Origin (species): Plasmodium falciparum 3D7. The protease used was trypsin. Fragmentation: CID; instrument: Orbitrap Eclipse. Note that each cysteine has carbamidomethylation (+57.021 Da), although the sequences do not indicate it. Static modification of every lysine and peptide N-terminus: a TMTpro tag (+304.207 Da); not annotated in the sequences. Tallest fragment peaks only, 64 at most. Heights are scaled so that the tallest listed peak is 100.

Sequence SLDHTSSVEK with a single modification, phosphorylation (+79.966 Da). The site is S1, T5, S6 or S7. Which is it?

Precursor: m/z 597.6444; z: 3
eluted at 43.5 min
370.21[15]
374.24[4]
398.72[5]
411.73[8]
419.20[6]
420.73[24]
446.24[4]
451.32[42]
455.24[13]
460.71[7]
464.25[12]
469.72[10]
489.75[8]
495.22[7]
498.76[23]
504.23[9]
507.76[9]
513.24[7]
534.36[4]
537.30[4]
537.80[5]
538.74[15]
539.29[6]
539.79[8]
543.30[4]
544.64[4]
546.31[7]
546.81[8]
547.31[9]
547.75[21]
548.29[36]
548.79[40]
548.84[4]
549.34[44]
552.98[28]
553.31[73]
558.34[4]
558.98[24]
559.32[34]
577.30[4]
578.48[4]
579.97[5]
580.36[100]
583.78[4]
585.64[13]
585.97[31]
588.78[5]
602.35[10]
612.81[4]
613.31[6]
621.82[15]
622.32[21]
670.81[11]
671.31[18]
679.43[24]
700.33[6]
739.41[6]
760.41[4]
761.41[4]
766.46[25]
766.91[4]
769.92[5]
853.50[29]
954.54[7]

When tested against y(7)²⁺ at 546.31, b(3) at 700.33 and y(6) at 954.54, the placement at S1 holds and the placement at T5 does not. A modification at S1 accounts for b(5)²⁺ at 469.72, y(7)²⁺ at 546.31 and y(5) at 853.50, whereas one at S6 does not. Judged by b(5)²⁺ at 469.72, y(4) at 766.46 and y(5) at 853.50, the fit is to S1 and not to S7. The site of modification is S1; the peptide is S[Phospho]LDHTSSVEK.

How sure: 99%
Identified fragments:
370.21	b(4)-H3PO4²⁺
419.20	b(4)²⁺
420.73	b(5)-H3PO4²⁺
451.32	y(1)
460.71	b(5)-H2O²⁺
464.25	b(6)-H3PO4²⁺
469.72	b(5)²⁺
504.23	b(6)-H2O²⁺
507.76	b(7)-H3PO4²⁺
513.24	b(6)²⁺
537.30	y(7)-H2O²⁺
537.80	y(7)-H2O²⁺+i
546.31	y(7)²⁺
546.81	y(7)²⁺+i
547.31	y(7)²⁺+2i
547.75	b(7)-H2O²⁺
580.36	y(2)
602.35	b(3)-H3PO4
621.82	b(9)-H3PO4²⁺
622.32	b(9)-H3PO4²⁺+i
670.81	b(9)²⁺
671.31	b(9)²⁺+i
679.43	y(3)
700.33	b(3)
739.41	b(4)-H3PO4
766.46	y(4)
853.50	y(5)
954.54	y(6)